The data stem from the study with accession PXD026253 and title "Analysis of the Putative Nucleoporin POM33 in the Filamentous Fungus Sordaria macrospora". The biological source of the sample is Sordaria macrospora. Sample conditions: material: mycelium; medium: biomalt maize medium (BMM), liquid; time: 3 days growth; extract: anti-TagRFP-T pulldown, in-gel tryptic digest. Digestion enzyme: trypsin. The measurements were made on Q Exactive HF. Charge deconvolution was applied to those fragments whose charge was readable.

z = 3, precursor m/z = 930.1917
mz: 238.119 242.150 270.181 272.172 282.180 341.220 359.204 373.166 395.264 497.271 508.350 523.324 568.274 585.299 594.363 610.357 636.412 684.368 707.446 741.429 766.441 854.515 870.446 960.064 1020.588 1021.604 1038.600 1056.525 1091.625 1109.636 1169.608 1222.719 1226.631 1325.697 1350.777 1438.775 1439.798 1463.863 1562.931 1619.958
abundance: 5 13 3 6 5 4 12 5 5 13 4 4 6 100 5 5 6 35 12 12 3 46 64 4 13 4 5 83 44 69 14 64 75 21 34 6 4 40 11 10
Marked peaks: {"272.172": "y_2 +PR", "359.204": "y_3 +S", "585.299": "y_5 +PE", "684.368": "y_6 +V", "870.446": "y_7 +W", "1056.525": "y_8 +W", "1169.608": "y_9 +I", "1226.631": "y_10 +G", "1325.697": "y_11 +V", "1438.775": "y_12 +L", "282.180": "b_3 +IPA", "395.264": "b_4 +L", "508.350": "b_5 +L", "636.412": "b_6 +Q", "707.446": "b_7 +A", "854.515": "b_8 +F", "1038.600": "b_10 +PS", "1109.636": "b_11 +A", "1222.719": "b_12 +I", "1350.777": "b_13 +Q", "1463.863": "b_14 +L", "1562.931": "b_15 +V", "1619.958": "b_16 +G", "568.274": "y_5-17", "1020.588": "b_10-18", "1091.625": "b_11-18", "242.150": "internal-LQ", "270.181": "internal-LVG", "341.220": "internal-QLV", "373.166": "internal-WW", "497.271": "internal-PSAIQ", "523.324": "internal-PALLQ", "594.363": "internal-PALLQA", "610.357": "internal-PSAIQL"}
Top candidate: IPALLQAFPSAIQLVGIWWVPESPR, probability 98%
Elemental formula: C135H206N32O32 | Theoretical neutral mass: 2787.5476 Da | Mass error: +2.0 ppm | Bonds covered: 19 of 24 | Source protein: Major facilitator superfamily (MFS) profile domain-containing protein (SMACR_08038, A0A8S8ZRH2) | Residues: 202-226 | Taxon: Sordaria macrospora